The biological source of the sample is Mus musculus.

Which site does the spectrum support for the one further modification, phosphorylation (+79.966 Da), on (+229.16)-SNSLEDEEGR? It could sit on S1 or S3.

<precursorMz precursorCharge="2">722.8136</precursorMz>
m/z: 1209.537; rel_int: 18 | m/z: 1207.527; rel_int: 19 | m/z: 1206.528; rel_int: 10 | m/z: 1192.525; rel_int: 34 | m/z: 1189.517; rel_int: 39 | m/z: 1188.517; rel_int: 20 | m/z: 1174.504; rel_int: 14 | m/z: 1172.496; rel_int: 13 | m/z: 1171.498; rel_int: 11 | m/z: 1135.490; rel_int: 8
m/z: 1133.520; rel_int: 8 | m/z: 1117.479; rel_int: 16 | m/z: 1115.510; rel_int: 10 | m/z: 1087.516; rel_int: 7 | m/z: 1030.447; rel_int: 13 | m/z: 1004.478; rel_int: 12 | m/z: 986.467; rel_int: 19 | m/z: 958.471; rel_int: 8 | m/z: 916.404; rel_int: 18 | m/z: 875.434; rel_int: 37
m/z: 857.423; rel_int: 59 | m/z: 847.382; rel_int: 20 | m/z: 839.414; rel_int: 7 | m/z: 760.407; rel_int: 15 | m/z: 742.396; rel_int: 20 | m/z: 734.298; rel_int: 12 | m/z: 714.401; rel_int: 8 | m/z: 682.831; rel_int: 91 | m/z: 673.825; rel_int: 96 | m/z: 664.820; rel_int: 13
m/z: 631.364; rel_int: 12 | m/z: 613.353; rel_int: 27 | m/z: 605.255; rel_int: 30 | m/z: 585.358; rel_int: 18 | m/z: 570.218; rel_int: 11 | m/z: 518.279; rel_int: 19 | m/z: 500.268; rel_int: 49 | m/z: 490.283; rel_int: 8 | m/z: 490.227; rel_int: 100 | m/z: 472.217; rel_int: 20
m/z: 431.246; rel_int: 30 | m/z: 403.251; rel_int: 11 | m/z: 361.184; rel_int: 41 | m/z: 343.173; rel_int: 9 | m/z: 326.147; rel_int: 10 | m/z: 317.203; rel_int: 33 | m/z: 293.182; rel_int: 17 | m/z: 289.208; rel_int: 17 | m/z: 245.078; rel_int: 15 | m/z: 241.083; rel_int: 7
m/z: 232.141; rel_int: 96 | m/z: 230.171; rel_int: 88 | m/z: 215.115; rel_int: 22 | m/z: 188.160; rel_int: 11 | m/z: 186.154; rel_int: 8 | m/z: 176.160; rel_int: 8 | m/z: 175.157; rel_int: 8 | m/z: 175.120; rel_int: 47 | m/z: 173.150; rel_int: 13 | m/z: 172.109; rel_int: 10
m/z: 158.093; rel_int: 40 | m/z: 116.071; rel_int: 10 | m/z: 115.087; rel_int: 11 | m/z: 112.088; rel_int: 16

The observation of b1 at 317.203 and b2 at 431.246 is consistent with S3 and inconsistent with S1. Localized to S3: (+229.16)-SNS(+79.97)LEDEEGR.

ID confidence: near certain
Fragment assignments: y4 at 490.227, precursor-H3PO4^2 at 673.825, y2 at 232.141, cleaved tag at 230.171, b6-H3PO4 at 857.423, b3-H3PO4 at 500.268, y1 at 175.120, y3 at 361.184, y1-NH3 at 158.093, b1 at 317.203, y5 at 605.255, b2 at 431.246, b4-H3PO4 at 613.353, y2-NH3 at 215.115, b5-H3PO4 at 742.396, y7 at 847.382, y4-H2O at 472.217, b7-H3PO4 at 986.467, y8-H3PO4 at 916.404, a1 at 289.208, immonium R-NH3 at 112.088, internal ED at 245.078, y9-H3PO4 at 1030.447, y6 at 734.298, a2 at 403.251, b8-H3PO4 at 1115.510, y3-H2O at 343.173